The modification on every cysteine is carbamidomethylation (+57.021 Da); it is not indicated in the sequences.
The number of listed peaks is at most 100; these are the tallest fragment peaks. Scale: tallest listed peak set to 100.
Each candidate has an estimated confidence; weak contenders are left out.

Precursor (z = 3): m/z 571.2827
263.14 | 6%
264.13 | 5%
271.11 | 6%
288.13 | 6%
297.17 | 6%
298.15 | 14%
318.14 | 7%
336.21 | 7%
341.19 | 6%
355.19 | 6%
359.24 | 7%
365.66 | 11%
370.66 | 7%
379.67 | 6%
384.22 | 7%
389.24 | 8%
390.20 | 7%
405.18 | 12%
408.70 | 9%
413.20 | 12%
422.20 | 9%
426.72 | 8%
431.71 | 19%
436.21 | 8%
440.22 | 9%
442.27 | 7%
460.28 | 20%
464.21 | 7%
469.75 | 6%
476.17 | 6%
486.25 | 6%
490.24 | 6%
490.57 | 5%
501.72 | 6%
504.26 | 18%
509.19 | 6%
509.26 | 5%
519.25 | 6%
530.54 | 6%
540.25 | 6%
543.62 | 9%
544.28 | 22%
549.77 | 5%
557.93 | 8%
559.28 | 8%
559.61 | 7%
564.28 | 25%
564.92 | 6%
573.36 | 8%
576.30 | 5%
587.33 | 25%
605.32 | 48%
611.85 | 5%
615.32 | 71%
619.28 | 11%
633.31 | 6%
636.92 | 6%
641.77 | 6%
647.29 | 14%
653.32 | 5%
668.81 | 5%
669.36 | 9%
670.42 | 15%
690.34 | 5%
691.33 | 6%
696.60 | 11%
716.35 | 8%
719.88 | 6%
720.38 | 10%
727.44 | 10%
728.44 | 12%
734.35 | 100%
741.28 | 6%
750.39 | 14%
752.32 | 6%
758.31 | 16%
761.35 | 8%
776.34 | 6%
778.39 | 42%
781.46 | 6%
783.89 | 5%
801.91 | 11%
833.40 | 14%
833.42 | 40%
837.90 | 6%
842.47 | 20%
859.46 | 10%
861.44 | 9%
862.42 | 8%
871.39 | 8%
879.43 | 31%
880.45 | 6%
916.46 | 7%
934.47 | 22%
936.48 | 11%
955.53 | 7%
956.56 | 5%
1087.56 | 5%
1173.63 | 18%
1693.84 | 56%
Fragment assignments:
* 389.24 = y3 +IEK
* 504.26 = y4 +D
* 605.32 = y5 +T
* 734.35 = y6 +E
* 833.42 = y7 +V
* 934.47 = y8 +T
* 544.28 = b5
* 615.32 = b6 +A
* 778.39 = b7 +Y
* 879.43 = b8 +T
* 440.22 = b8++
* 486.25 = y4-H2O
* 716.35 = y6-H2O
* 408.70 = y7-NH3++
* 916.46 = y8-H2O
* 540.25 = y9-H2O++
* 690.34 = y13-H2O++
* 297.17 = b2-H2O
* 298.15 = b2-NH3
* 761.35 = b7-NH3
* 861.44 = b8-H2O
* 862.42 = b8-NH3
* 431.71 = b8-NH3++
* 653.32 = b12-H2O++
* 750.39 = a7
* 288.13 = int. WT
Candidates: {"KWTGAAYTVETDIEK": "confident"}
Elemental formula: C77H118N18O26
Calculated monoisotopic mass: 1710.8465 Da
Error: -11.8 ppm
Intensity explained: 44%
Bond coverage: 8 of 14
Order taken from the database: K1-A5, I13-K15
Likely also present: FSHSGNQLDGPITALR, 3+, precursor 571.62. Ions: y3 359.24, y6 670.42, y7 727.44, b7 758.31, y8 842.47

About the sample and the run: The proteins underwent trypsin digestion.